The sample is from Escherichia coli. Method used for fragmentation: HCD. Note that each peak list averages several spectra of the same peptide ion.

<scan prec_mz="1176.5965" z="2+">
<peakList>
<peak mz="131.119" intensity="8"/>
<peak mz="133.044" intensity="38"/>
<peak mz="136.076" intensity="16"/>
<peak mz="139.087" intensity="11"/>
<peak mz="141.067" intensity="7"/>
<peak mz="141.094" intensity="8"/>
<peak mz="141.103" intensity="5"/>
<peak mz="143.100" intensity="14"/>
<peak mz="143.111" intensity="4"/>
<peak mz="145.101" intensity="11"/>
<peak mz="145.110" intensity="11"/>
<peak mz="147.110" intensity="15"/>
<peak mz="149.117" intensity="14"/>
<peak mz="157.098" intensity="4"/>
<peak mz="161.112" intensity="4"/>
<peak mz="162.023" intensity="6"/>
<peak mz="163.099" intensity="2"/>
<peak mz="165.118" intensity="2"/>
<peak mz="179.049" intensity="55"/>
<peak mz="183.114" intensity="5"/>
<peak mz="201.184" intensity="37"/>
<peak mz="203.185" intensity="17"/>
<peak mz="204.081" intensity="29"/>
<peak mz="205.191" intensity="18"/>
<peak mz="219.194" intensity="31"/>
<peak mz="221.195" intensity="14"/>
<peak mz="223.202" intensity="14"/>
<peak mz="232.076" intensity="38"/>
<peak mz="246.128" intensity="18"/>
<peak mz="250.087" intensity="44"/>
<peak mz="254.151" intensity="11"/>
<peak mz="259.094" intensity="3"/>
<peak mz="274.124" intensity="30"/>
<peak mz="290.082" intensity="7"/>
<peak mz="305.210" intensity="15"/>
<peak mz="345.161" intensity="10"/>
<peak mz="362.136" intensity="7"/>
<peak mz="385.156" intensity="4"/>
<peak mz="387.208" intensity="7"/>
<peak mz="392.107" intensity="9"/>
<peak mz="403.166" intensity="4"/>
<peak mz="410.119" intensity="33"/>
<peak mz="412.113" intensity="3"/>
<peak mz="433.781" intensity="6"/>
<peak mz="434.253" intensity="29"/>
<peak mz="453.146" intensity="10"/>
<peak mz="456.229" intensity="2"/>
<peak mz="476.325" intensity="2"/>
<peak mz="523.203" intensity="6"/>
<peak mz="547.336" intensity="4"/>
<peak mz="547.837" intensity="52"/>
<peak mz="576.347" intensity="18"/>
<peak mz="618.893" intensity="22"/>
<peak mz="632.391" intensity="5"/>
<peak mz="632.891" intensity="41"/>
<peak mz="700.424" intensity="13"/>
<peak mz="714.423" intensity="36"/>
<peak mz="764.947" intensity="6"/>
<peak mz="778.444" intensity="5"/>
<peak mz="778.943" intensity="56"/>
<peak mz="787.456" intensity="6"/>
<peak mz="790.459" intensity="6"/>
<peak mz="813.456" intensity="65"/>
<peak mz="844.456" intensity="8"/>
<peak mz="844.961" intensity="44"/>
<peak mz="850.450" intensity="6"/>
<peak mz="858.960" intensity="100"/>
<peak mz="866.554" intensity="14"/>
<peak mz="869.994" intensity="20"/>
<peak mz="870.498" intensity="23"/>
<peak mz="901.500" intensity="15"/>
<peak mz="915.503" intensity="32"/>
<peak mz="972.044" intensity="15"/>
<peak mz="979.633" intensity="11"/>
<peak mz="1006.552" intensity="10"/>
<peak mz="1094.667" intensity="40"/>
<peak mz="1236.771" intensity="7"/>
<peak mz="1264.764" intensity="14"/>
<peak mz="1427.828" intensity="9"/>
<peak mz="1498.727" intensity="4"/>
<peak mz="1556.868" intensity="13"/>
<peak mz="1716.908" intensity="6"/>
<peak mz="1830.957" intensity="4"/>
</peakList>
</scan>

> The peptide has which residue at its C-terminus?
Cysteine, written C.

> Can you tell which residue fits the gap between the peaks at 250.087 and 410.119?
The spacing of 160.032 matches cysteine (C) with carbamidomethylation, whose residue mass is 160.031.

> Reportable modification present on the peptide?
Reportable modification: yes; an iTRAQ 8-plex tag on the N-terminus, an iTRAQ 8-plex tag on K2, carbamidomethylation on C9, carbamidomethylation on C12 and carbamidomethylation on C14.

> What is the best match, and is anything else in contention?
(itraq8)-EK(itraq8)LDGLYEC(cam)ILC(cam)AC(cam)
Probability: 99%

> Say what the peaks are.
858.96 (b9++), 778.94 (b8++), 179.05 (y1+), 250.09 (y2+), 1094.67 (b4+), 133.04 (immonium C(cam)), 232.08 (y2-H2O+), 714.42 (b7++), 410.12 (y3+), 915.50 (b10++), 434.25 (b1+), 136.08 (immonium Y), 972.04 (b11++), 305.21 (tag ion), 866.55 (b2+), 1264.76 (b6+), 1556.87 (b8+), 979.63 (b3+), 345.16 (internal LC(cam)A), 453.15 (internal YEC(cam)), 392.11 (y3-H2O+), 1427.83 (b7+), 387.21 (internal C(cam)IL), 1236.77 (a6+), 523.20 (y4+), 1716.91 (b9+), 850.45 (b9-NH3++), 403.17 (internal EC(cam)I), 385.16 (internal EC(cam)I-H2O)

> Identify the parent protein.
Succinate dehydrogenase iron-sulfur subunit (sdhB, P07014), residues 141 to 154.